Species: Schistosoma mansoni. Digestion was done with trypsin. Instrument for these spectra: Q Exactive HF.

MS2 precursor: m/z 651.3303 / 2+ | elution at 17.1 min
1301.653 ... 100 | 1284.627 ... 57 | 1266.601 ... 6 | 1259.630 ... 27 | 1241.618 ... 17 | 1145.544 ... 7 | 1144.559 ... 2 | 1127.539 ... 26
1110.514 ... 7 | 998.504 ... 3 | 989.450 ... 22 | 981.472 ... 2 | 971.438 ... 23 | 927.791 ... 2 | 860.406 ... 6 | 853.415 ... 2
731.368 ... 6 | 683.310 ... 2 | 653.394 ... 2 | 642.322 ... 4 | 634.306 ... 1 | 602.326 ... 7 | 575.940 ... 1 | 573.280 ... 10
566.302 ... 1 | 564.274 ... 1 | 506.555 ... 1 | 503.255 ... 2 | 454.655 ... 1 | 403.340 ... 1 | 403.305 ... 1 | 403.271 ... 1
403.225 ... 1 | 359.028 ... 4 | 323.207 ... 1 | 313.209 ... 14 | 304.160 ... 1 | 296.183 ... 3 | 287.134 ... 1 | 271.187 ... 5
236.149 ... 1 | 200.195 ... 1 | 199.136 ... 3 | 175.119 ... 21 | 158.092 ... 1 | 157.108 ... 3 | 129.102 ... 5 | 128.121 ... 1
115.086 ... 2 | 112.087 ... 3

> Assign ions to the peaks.
imm R-NH3 = 112.087, y(1)-H2O+ = 157.108, y(1)-NH3+ = 158.092, y(1)+ = 175.119, y(2)-NH3+ = 287.134, b(2)-NH3+ = 296.183, y(2)+ = 304.160, b(2)+ = 313.209, y(4)+ = 503.255, b(9)++ = 564.274, y(9)++ = 573.280, y(5)+ = 602.326, precursor-H2O++ = 642.322, b(5)-NH3+ = 683.310, y(6)+ = 731.368, b(7)-NH3+ = 853.415, y(7)+ = 860.406, y(8)-H2O+ = 971.438, b(8)-NH3+ = 981.472, y(8)+ = 989.450, b(8)+ = 998.504, b(9)-NH3+ = 1110.514, b(9)+ = 1127.539, y(9)+ = 1145.544, precursor+ = 1301.653

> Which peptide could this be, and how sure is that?
  RREEEVAQER [0.99]

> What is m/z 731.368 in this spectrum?
m/z 731.368 corresponds to y(6)+, i.e. the last 6 residues (EVAQER), charge 1+.